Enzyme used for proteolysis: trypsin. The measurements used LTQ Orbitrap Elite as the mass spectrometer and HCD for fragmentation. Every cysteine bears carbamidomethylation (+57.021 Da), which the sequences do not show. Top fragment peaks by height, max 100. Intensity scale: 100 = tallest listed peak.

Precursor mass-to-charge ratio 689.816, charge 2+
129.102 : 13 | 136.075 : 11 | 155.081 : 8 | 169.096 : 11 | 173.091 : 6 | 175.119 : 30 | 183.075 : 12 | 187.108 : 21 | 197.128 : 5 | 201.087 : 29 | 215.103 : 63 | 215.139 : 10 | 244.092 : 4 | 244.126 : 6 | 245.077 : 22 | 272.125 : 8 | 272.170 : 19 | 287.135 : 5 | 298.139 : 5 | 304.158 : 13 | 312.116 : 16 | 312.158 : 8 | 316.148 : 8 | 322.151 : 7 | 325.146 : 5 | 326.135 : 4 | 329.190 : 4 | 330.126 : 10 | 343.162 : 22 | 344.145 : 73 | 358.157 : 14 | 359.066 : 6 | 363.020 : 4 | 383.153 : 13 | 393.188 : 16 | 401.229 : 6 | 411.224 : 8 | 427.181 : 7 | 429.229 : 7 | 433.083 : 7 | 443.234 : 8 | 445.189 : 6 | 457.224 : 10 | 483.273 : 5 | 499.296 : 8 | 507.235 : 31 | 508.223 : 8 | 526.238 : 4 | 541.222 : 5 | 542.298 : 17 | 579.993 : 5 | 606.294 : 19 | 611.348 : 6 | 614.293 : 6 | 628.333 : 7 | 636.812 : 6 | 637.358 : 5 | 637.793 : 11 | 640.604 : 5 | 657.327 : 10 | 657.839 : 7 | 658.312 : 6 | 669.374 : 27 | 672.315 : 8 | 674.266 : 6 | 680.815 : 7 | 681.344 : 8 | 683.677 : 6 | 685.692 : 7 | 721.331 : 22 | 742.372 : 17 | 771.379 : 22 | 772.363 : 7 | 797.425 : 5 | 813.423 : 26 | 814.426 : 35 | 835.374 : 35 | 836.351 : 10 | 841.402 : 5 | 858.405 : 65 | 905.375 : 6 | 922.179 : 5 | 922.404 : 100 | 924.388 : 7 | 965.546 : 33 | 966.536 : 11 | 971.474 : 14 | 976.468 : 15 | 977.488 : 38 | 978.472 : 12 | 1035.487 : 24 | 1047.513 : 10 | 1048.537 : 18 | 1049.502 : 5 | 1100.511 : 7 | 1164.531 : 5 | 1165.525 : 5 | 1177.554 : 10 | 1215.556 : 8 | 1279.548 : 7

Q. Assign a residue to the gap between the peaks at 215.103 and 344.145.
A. The spacing of 129.042 matches glutamine (Q) with deamidation, whose residue mass is 129.043.

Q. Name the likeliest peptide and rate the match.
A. VDQ[Deamidated]LSNDVNAM[Oxidation]R
Chance of being right: 0.99

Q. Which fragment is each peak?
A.
  175.119 y1
  187.108 a2
  215.103 b2
  316.148 a3
  322.151 y2
  326.135 b3-18
  344.145 b3
  393.188 y3
  443.234 y4-64
  445.189 DQ[Deamidated]LS internal
  457.224 b4
  507.235 y4
  606.294 y5
  657.327 y6-64
  658.312 b6
  680.815 p-18^2
  721.331 y6
  771.379 y7-64
  835.374 y7
  858.405 y8-64
  905.375 y8-17
  922.404 y8
  1035.487 y9
  1164.531 y10
  1165.525 y10+i
  1215.556 y11-64
  1279.548 y11

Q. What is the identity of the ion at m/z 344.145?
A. The annotation at m/z 344.145 is b3, which stands for the first 3 residues (VDQ), charge 1+.

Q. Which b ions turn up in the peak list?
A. b2, b3, b4 and b6.